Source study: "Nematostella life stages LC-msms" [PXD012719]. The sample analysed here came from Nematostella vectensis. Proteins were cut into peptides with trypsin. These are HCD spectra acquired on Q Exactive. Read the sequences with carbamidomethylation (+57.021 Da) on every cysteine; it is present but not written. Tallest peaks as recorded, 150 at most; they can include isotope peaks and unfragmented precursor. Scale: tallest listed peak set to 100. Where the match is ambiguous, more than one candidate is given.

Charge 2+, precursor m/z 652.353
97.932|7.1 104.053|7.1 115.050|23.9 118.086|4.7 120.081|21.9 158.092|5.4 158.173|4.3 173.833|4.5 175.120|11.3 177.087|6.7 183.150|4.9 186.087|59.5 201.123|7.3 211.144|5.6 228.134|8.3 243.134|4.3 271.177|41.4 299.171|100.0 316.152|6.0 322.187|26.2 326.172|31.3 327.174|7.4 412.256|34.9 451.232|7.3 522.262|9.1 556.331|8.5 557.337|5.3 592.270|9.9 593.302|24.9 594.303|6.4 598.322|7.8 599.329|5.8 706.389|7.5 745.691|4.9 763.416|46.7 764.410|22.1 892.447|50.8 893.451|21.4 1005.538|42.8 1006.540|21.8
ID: [Carbamyl]-AAILEGLAAEFR
Match probability: 90%
Calculated monoisotopic mass: 1302.6932 Da; Backbone bonds with an ion: 11 of 11; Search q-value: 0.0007; Source protein: Uncharacterized protein (NEMVEDRAFT_v1g233305, A7SK16); Position in protein: 209-220; Organism: Nematostella vectensis
Assigned peaks:
175.120 y1 +R
322.187 y2 +F
451.232 y3 +E
522.262 y4 +A
593.302 y5 +A
706.389 y6 +L
763.416 y7 +G
892.447 y8 +E
1005.538 y9 +L
115.050 b1 +[Carbamyl]-A
186.087 b2 +A
299.171 b3 +I
412.256 b4 +L
598.322 b6 +EG
158.092 a2
271.177 a3
243.134 int. LE
120.081 imm F
594.303 y5 M+1
599.329 b6 M+1
893.451 y8 M+1
1006.540 y9 M+1